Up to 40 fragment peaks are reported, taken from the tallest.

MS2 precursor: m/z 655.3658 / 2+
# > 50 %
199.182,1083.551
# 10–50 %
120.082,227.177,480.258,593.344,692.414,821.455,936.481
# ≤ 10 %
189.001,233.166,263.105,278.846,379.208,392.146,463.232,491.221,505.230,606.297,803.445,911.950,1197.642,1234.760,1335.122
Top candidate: LIFDEVITGFR (prob. 99%)
Elemental formula: C62H96N14O17
Error: +7.1 ppm
Cleavages seen: 7 of 10
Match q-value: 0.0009
Protein match: Glutamate-1-semialdehyde 2,1-aminomutase (hemL, A0A1M6L7K0)
Observed mass: 1308.717 Da
Termini: one end was not made by the enzyme
Residues whose order the peaks leave open: G9-R11
Explained peaks: 120.082: immonium F, 199.182: a2, 227.177: b2, 263.105: FD internal, 379.208: y3, 392.146: FDE internal, 463.232: y4-17, 480.258: y4, 505.230: IFDE internal, 593.344: y5, 692.414: y6, 803.445: y7-18, 821.455: y7, 936.481: y8, 1083.551: y9

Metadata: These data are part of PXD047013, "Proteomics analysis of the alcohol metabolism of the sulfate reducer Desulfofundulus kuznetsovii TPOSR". Sample: Desulfofundulus sp. TPOSR. The sample: strain: TPOSR (DSM 110707); genome: GCF_011393055.1; material: cells; treatment: methanol (20 mM) as electron donor; time: mid-exponential phase. Proteins were digested with trypsin. Acquisition details: instrument Orbitrap Exploris 480, fragmentation HCD.